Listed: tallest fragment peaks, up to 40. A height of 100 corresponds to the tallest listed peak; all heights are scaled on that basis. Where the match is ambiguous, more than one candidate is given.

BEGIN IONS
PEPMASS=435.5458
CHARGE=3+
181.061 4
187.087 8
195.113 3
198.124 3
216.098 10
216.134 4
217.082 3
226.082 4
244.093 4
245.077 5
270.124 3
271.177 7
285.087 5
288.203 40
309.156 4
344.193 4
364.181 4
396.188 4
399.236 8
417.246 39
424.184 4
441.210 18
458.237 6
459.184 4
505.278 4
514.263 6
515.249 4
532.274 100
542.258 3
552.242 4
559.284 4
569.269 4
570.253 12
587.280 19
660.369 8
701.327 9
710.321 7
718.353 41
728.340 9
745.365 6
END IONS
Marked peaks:
ion	m/z
y4	532.274
y5	718.353
y2	288.203
y3	417.246
b5	587.280
b4-NH3	441.210
b5-NH3	570.253
int(SQ)	216.098
y5-NH3	701.327
y3-H2O	399.236
y2-NH3	271.177
b4	458.237
y4-H2O	514.263
int(DE)	245.077
int(SQNE)	459.184
b5-H2O	569.269
int(NE-H2O)	226.082
b2	216.134
int(NE)	244.093
y4-NH3	515.249
b3	344.193
a5	559.284
int(DE-CO)	217.082
b2-H2O	198.124
Top candidate: KSQNEWDELR (0.99)
Mods: none | Error: -0.1 ppm | Explained intensity: 82% | Bonds covered: 7 of 9 | Protein: Nucleoporin NUP82 (NUP82, P40368) | Organism: Saccharomyces cerevisiae | Measured neutral mass: 1303.616 Da | Order not fixed by the main ion series: K1-S2, L9-R10

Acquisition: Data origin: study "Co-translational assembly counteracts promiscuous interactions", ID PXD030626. The sample material stems from Saccharomyces cerevisiae. The sample: material: affinity pull-down eluate. Digest: trypsin. MS/MS acquired on Orbitrap Fusion Lumos. Note that fragments of known charge are reported as if singly charged.